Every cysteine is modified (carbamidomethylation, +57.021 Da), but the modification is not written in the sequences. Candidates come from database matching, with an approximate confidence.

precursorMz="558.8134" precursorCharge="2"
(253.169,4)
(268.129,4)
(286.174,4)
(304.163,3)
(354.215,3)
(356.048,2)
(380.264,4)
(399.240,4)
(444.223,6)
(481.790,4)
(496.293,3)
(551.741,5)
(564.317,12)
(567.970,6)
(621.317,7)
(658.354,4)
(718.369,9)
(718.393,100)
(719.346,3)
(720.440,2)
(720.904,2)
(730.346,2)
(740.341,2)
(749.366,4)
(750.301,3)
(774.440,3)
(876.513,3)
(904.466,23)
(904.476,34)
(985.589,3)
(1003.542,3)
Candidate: IVWPGLFER (confidence 99%)
Modifications: none
Elemental formula: C55H81N13O12
Calculated monoisotopic mass: 1115.6128 Da
Error: -0.5 ppm
Backbone bonds with an ion: 6 of 8
Organism: Chlamydomonas reinhardtii
Precursor neutral mass: 1115.612 Da
Order not shown by the fragments: L6-F7, E8-R9
Peak assignments:
(253.169,4) "?"
(268.129,4) "?"
(286.174,4) "?"
(304.163,3) "y2"
(354.215,3) "?"
(356.048,2) "?"
(380.264,4) "?"
(399.240,4) "b3"
(444.223,6) "y7-NH3^2"
(481.790,4) "?"
(496.293,3) "b4"
(551.741,5) "?"
(564.317,12) "y4"
(567.970,6) "?"
(621.317,7) "?"
(658.354,4) "?"
(718.369,9) "?"
(718.393,100) "y6"
(719.346,3) "?"
(720.440,2) "?"
(720.904,2) "?"
(730.346,2) "?"
(740.341,2) "?"
(749.366,4) "?"
(750.301,3) "?"
(774.440,3) "?"
(876.513,3) "?"
(904.466,23) "y7"
(904.476,34) "?"
(985.589,3) "?"
(1003.542,3) "y8"

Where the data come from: The protease here was trypsin. MS instrument: Q Exactive.